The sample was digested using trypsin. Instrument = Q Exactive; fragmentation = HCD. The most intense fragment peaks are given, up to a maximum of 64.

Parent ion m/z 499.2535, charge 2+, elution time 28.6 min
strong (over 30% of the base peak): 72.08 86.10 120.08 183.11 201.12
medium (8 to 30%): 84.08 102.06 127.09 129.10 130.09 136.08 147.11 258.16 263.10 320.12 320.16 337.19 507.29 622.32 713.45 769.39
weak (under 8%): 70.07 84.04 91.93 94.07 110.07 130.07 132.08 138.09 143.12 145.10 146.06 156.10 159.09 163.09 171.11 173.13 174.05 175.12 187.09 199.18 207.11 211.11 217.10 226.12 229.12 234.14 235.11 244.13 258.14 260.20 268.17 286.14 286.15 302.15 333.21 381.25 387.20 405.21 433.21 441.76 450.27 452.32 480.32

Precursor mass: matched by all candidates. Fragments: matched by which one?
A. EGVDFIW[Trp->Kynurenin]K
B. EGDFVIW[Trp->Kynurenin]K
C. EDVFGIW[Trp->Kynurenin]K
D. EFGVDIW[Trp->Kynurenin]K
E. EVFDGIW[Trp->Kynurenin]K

Best fit: E

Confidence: highly likely, 90%
Peaks accounted for: V immonium at 72.08; E-H2O immonium at 84.04; K-NH3 immonium at 84.08; L/I immonium at 86.10; a1 at 102.06; F immonium at 120.08; y1-H2O at 129.10; y1-NH3 at 130.09; internal GI-CO at 143.12; y1 at 147.11; W immonium at 159.09; internal GI at 171.11; a2 at 201.12; b2-H2O at 211.11; b2 at 229.12; internal FD-CO at 235.11; internal FD at 263.10; internal DGI at 286.14; internal FDG at 320.12; y2-NH3 at 320.16; y2 at 337.19; internal FDGI at 433.21; y3 at 450.27; y4 at 507.29; y5 at 622.32; y6 at 769.39